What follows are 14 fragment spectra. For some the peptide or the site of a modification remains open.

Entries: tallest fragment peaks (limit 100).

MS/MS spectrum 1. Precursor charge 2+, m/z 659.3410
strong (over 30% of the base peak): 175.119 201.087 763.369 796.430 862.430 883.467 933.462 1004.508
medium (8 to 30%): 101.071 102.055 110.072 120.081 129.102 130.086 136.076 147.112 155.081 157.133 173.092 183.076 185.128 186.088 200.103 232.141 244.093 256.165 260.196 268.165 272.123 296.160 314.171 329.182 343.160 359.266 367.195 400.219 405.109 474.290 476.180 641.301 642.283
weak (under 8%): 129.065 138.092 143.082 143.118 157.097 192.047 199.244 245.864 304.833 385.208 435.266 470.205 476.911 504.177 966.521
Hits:
  EAIAAVC[+71.0371]DDVLK, high, 90%
Source protein: Fumarate hydratase class II (fumC, P07343); Measured neutral mass: 1316.667 Da
Peak annotations:
b2 201.087
y9 1004.508
y8 933.462
y6 763.369
y7 862.430
a2 173.092
b3-H2O 296.160
y1 147.112
internal AI 185.128
b3 314.171
y1-H2O 129.102
b4-H2O 367.195
internal AI-CO 157.133
y2 260.196
b2-H2O 183.076
internal C[+71.0371]DD 405.109
y1-NH3 130.086
internal AIA 256.165
y3 359.266
a1 102.055
y4 474.290
b4 385.208
internal VC[+71.0371]DD 504.177
internal AA 143.082

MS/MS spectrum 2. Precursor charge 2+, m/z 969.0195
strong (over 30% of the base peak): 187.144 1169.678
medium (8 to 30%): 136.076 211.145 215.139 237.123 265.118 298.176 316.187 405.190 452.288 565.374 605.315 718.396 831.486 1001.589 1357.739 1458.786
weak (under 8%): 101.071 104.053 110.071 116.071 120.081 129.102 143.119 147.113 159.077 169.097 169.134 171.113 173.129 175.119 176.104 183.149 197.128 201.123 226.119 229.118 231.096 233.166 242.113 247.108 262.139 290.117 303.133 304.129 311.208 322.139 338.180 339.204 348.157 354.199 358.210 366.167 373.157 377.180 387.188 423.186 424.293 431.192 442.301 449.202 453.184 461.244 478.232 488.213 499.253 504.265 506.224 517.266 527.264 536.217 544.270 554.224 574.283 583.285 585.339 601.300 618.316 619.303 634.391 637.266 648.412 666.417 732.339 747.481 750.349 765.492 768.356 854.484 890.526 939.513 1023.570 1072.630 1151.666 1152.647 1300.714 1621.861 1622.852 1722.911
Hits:
  TITYTGMPAGILLTVE[+14.0157]DK, high, 90%
PTMs: methylation on E16; Backbone bonds with an ion: 15 of 17; Source protein: UPF0173 metal-dependent hydrolase YtkL (ytkL, Q795U4); Measured neutral mass: 1936.024 Da
Peak annotations:
y11 1169.678
a2 187.144
b2 215.139
b3-H2O 298.176
y13 1357.739
b3 316.187
y14 1458.786
y5 605.315
internal TY-CO 237.123
internal TY 265.118
internal PAGIL 452.288
y9 1001.589
y7 831.486
immonium Y 136.076
y6 718.396
y3 405.190
internal PAGILL 565.374
internal PAGI 339.204
y12 1300.714
b4-H2O 461.244
y4 504.265
internal YTG 322.139
internal TYT 366.167
internal TYT-H2O 348.157
y3-H2O 387.188
y2 262.139
internal TYTG 423.186
internal TV 201.123
b6-H2O 619.303
y1-H2O 129.102
b7-H2O 750.349
internal YTG-H2O 304.129
b2-H2O 197.128
y1 147.113
y10 1072.630
y16 1722.911
internal TY-H2O 247.108
internal PAG 226.119
internal TGM 290.117
immonium M 104.053
y15 iso1 1622.852
y11(2+) 585.339
internal PA 169.097
internal GI-CO 143.119
internal TG 159.077
y11-H2O 1151.666
b7 768.356
y15 1621.861
internal TV-CO 173.129
internal GI 171.113
y11-NH3 1152.647

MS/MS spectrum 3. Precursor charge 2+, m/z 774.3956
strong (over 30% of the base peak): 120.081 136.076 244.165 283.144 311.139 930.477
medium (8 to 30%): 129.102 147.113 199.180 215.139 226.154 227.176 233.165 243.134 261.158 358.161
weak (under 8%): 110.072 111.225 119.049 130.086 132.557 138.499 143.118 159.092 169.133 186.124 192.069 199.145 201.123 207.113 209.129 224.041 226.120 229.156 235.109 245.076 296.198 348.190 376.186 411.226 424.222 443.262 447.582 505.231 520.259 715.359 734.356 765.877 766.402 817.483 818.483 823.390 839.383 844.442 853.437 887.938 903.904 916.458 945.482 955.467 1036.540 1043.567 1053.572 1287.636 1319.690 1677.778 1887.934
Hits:
  FLDELPVVDE[+14.0157]TEK, low, 45%
  FLDELPVVDETE[+14.0157]K, low, 45%
Source protein: Uncharacterized protein YddK (yddK, P96648); Measured neutral mass: 1546.777 Da
Peak annotations (top candidate):
immonium F 120.081
y8 930.477
a2 233.165
b2 261.158
y1-H2O 129.102
internal LDE 358.161
y1 147.113
b3 376.186
y11 1287.636
b4 505.231
y9 1043.567
y1-NH3 130.086
b6 715.359
y6 734.356
a3 348.190
internal PVV 296.198
prec-NH3(2+) 765.877
y4 520.259
internal PVVD 411.226

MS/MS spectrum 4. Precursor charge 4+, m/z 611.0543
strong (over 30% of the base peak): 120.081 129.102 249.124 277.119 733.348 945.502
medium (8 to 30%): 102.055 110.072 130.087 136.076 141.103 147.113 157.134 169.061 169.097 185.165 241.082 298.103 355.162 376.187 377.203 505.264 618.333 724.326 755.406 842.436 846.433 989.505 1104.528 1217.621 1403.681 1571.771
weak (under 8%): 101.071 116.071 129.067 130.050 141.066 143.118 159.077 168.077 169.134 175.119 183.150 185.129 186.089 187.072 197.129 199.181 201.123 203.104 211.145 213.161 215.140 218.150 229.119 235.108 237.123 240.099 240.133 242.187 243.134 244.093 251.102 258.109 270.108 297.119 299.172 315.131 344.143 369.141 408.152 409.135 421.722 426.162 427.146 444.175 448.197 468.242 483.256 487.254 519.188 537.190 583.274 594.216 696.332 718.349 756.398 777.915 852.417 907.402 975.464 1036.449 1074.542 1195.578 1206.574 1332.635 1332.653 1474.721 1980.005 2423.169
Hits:
  QGEEQGLKPAADLDFSHIQSE[+14.0157]K, high, 90%
PTMs: methylation on E21; Backbone bonds with an ion: 15 of 21; Source protein: Arginine--tRNA ligase (argS, P46906); Measured neutral mass: 2440.188 Da
Peak annotations:
y1-H2O 129.102
immonium F 120.081
y14 1571.771
immonium H 110.072
y1 147.113
immonium E 102.055
y6 755.406
y8 989.505
internal LDF 376.187
b7-H2O 724.326
y9 1104.528
internal PAAD 355.162
b3-NH3 298.103
b2-NH3 169.061
y7 842.436
y4 505.264
y3 377.203
y1-NH3 130.087
y12 1403.681
y10 1217.621
a1 101.071
internal PAA 240.133
internal PAADLD 583.274
b2 186.089
b4-NH3 427.146
b4-H2O 426.162
internal AAD 258.109
y18-H2O 1980.005
b3-H2O 297.119
b8-H2O 852.417
y13 1474.721
b12-H2O 1206.574
b3 315.131
y11 1332.635
internal QGL 299.172
y7(2+) 421.722
b2-H2O 168.077
b4 444.175
internal DLD 344.143
y4-H2O 487.254

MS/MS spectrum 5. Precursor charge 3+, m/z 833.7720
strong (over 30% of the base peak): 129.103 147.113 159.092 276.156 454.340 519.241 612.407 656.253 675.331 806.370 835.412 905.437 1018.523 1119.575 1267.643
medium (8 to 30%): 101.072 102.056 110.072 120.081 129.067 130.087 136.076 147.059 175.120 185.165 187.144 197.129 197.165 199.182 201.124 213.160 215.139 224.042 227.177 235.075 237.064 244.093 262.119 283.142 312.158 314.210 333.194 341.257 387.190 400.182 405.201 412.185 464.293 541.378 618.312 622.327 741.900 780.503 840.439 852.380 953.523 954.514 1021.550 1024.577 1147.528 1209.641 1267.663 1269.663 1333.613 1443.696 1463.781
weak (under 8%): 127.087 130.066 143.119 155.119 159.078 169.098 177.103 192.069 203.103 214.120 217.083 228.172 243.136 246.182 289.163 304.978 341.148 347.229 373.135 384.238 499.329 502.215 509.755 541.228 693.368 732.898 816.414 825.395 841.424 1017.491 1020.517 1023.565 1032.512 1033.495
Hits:
  KVIISAPANEEDITIVMGVNED[+14.0157]K, high, 85%
PTMs: methylation on D22; Backbone bonds with an ion: 18 of 22; Source protein: Glyceraldehyde-3-phosphate dehydrogenase 1 (gapA, P09124); Measured neutral mass: 2498.294 Da
Peak annotations:
y8 905.437
y6 675.331
y7 806.370
y1-H2O 129.103
y10 1119.575
b6 612.407
b4 454.340
b12 1267.643
y9 1018.523
y4 519.241
y1 147.113
y2 276.156
internal PANEED 656.253
internal IT 215.139
internal IT-CO 187.144
internal NE 244.093
internal VI-CO 185.165
y5 618.312
y1-NH3 130.087
internal II-CO 199.182
b3 341.257
internal VI 213.160
internal IS 201.124
internal PAN 283.142
immonium E 102.056
internal PANE 412.185
internal IIS 314.210
internal IT-H2O 197.129
internal II 227.177
y3-H2O 387.190
b5 541.378
internal GVNE 400.182
y3 405.201
b8 780.503
b14-H2O 1463.781
y2-NH3(2+) 130.066
y4-NH3 502.215
internal AP 169.098
internal NEE 373.135
y3(2+) 203.103
b2 228.172
b10 1023.565
internal VN 214.120
internal SA 159.078
internal PANEE 541.228

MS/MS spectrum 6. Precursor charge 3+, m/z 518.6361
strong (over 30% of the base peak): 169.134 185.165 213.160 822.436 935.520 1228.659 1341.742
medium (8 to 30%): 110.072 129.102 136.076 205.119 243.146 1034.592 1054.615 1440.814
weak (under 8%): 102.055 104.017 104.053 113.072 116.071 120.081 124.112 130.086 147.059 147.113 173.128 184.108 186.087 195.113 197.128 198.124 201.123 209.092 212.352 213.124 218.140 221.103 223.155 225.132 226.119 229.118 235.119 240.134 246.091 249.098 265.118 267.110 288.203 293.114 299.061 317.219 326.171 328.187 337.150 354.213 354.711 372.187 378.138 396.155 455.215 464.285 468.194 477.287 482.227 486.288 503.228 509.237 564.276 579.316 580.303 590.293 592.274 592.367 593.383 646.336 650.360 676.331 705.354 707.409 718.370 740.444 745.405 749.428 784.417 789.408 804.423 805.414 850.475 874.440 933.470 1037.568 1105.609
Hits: not identified
Measured neutral mass: 1552.886 Da

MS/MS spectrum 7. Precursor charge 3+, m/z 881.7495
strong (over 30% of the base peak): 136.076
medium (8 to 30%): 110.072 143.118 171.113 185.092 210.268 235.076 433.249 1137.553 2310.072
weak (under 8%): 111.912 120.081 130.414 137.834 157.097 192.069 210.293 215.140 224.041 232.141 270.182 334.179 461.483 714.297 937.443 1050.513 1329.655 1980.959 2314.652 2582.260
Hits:
  GIYPSSANYSTDLHSLGQYVQ[+0.9840]EGR, low, 45%
  GIYPSSANYSTDLHSLGQ[+0.9840]YVQEGR, low, 40%
Source protein: Glucose-6-phosphate isomerase (pgi, P80860); Measured neutral mass: 2642.227 Da
Peak annotations (top candidate):
immonium Y 136.076
y10 1137.553
a2 143.118
immonium H 110.072
b2 171.113
internal PS 185.092
y21 2310.072
internal PS-CO 157.097
y8 937.443
b3 334.179
y2 232.141
y9 1050.513

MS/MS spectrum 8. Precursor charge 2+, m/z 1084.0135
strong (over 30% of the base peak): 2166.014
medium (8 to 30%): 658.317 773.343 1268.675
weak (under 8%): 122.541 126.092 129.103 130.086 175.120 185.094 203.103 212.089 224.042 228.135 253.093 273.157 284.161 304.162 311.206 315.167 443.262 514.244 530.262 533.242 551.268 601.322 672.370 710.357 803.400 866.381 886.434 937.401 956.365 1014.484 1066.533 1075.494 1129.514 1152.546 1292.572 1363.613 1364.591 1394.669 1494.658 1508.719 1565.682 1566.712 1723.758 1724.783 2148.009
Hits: no reliable match
Measured neutral mass: 2166.012 Da

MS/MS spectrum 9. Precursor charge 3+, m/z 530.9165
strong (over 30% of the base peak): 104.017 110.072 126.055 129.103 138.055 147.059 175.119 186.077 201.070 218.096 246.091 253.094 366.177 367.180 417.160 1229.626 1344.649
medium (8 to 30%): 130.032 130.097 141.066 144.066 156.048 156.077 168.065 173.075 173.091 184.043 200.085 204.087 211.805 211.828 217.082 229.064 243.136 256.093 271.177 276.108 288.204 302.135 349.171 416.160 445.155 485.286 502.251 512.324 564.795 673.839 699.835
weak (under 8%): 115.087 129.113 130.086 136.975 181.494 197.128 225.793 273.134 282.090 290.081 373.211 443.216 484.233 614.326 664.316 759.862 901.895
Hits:
  AC[+71.0371]DTAEASRENPVR with an M+1 precursor, moderate, 80%
Measured neutral mass: 1589.728 Da (M+1 peak)
Peak annotations:
a2 218.096
y1 175.119
y12 1344.649
internal DTAE 417.160
y11 1229.626
b2 246.091
y10(2+) 564.795
y4 485.286
internal TAE 302.135
y5 614.326
y13(2+) 759.862
y12-NH3(2+) 664.316
immonium R 129.113

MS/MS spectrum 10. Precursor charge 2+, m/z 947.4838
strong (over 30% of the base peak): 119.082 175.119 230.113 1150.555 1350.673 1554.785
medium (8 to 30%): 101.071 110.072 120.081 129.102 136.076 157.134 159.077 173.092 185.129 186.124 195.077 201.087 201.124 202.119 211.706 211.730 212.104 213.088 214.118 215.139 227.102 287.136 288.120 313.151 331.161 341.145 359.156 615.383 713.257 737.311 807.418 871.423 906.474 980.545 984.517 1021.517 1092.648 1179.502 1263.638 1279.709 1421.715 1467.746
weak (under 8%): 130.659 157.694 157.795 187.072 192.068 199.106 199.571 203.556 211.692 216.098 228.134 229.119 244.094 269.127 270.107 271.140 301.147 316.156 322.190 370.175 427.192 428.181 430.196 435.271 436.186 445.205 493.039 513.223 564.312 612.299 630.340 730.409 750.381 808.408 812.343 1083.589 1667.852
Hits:
  IATGEASIEDVGWEIFR with an M+1 precursor, high, 90%
PTMs: none; Backbone bonds with an ion: 12 of 16; Source protein: Probable galactarate dehydratase (L-threo-forming) (garD, P42240); Measured neutral mass: 1892.953 Da (M+1 peak)
Peak annotations:
internal ATG 230.113
y9 1150.555
y11 1350.673
y1 175.119
y12 1421.715
y6 807.418
y10 1263.638
b2 185.129
a2 157.134
internal ATG-H2O 212.104
y7 906.474
y8 1021.517
internal ATGE 359.156
internal TGE 288.120
immonium F 120.081
b7-H2O 612.299
y2 322.190
internal TGE-H2O 270.107
y3 435.271
y4 564.312

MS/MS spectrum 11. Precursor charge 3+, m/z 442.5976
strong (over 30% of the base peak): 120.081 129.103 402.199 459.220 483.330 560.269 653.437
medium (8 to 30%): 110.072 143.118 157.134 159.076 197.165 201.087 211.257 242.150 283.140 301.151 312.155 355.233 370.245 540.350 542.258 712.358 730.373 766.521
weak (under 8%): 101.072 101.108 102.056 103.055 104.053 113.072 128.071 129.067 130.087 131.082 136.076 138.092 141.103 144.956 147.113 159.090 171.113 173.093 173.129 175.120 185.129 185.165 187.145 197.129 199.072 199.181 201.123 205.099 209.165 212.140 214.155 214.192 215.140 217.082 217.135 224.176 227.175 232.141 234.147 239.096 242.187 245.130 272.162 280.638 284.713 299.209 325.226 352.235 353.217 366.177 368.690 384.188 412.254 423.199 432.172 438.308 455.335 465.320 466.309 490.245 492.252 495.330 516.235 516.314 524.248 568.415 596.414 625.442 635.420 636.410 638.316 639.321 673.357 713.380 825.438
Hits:
  KLQLIGITGTN[-17.0265]GK, moderate, 75%
Measured neutral mass: 1324.771 Da
Peak annotations:
y6 560.269
y5 459.220
b6 653.437
y4 402.199
b4 483.330
y1-H2O 129.103
y6-H2O 542.258
y3 301.151
internal IG-CO 143.118
y8 730.373
internal LQ 242.150
internal LQL 355.233
b3 370.245
b7 766.521
y3-H2O 283.140
internal TG 159.076
y8-H2O 712.358
y1 147.113
internal LI-CO 199.181
a6 625.442
b5 596.414
internal IT 215.140
internal IG 171.113
y6(2+) 280.638
a4 455.335
internal TN[-17.0265] 199.072
y4-H2O 384.188
b2 242.187
y1-NH3 130.087
internal TG-CO 131.082
internal LQ-CO 214.155
b6-H2O 635.420
internal IT-H2O 197.129
b3-NH3 353.217
b4-H2O 465.320
internal GIT 272.162
internal LI 227.175
y7 673.357
b3-H2O 352.235
a5 568.415
internal QLIG 412.254
b6-NH3 636.410
immonium Q 101.072
internal IT-CO 187.145
b2-H2O 224.176
a1 101.108
a2 214.192

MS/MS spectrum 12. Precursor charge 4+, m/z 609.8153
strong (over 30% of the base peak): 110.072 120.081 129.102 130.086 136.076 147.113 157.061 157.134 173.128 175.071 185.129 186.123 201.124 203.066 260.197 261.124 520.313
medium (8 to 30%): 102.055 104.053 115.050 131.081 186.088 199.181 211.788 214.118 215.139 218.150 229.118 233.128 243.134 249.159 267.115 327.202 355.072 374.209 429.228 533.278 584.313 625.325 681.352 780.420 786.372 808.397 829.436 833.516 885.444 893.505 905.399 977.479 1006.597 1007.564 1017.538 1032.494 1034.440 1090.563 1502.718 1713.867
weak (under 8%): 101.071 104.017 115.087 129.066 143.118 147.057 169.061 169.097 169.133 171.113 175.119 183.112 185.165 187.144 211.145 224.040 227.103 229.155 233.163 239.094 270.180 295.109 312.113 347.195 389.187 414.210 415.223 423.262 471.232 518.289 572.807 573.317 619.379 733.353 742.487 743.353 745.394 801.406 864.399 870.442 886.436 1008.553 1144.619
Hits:
  SDIGRE[+14.0157]NVMYIHC[+71.0371]TLVPYIK, very low, 20%
  SDIGR[+14.0157]ENVMYIHC[+71.0371]TLVPYIK, very low, 15%
Measured neutral mass: 2435.232 Da
Peak annotations (top candidate):
y4 520.313
y1 147.113
immonium H 110.072
immonium Y 136.076
b2 203.066
a2 175.071
y1-H2O 129.102
y2 260.197
y1-NH3 130.086
b7 786.372
y8 1007.564
immonium M 104.053
internal PYI 374.209
y7 833.516
b8 885.444
y9(2+) 572.807
y3 423.262
y9 1144.619
y18(3+) 745.394
internal C[+71.0371]TL 389.187
internal GRE[+14.0157]N 471.232
y5 619.379
internal RE[+14.0157]N 414.210

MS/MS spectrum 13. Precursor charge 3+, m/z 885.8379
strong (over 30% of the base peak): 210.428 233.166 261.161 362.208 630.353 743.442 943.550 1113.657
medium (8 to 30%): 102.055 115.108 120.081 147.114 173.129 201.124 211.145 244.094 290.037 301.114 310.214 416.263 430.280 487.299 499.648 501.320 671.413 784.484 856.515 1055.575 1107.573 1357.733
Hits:
  FLTPLVISDSLLNEGLSILE[+14.0157]AGLRA, very low, 25%
  FLTPLVISDSLLNEGLSILEAGLR[+14.0157]A, very low, 15%
Measured neutral mass: 2654.492 Da
Peak annotations (top candidate):
y9 943.550
y7 743.442
y11 1113.657
y6 630.353
a2 233.166
b2 261.161
b3 362.208
internal PLV 310.214
y8 856.515
y4 416.263
internal PL 211.145
b6 671.413
internal NE 244.094
internal NEG 301.114
internal IS 201.124
internal IS-CO 173.129
immonium F 120.081
immonium E 102.055
y5 487.299
b10-H2O 1055.575
b7 784.484

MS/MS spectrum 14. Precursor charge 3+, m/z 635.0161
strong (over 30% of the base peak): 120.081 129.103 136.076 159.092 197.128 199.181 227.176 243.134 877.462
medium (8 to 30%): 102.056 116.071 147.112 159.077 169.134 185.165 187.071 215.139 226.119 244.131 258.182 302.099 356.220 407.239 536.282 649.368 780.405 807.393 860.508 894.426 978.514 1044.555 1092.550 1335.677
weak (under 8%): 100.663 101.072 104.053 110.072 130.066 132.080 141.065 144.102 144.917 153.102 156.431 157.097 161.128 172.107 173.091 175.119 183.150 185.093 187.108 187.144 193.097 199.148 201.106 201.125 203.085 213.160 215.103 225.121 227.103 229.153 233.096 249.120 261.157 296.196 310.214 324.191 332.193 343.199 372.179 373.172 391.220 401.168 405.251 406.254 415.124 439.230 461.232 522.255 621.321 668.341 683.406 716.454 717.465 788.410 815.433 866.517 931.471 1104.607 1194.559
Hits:
  ILEIVDKNTPMLE[+14.0157]AFR, low, 45%
  ILEIVDKNTPMLEAFR[+14.0157], very low, 35%
Measured neutral mass: 1902.026 Da
Peak annotations (top candidate):
a2 199.181
b2 227.176
y7 877.462
immonium F 120.081
y9 1092.550
b3 356.220
y4 536.282
y8 978.514
y5 649.368
y11 1335.677
immonium E 102.056
y6 780.405
y1 175.119
b7(2+) 406.254
b6 683.406
immonium M 104.053
internal VDK 343.199
y7(2+) 439.230
y11(2+) 668.341

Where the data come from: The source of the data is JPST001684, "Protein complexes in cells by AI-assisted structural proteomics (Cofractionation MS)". Sample organism: Bacillus subtilis subsp. subtilis str. 168. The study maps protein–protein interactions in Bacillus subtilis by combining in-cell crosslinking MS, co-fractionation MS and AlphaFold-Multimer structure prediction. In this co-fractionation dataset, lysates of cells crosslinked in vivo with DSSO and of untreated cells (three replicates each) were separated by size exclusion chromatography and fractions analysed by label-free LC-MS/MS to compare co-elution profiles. Protein cleavage by trypsin. For these measurements the instrument was Q Exactive.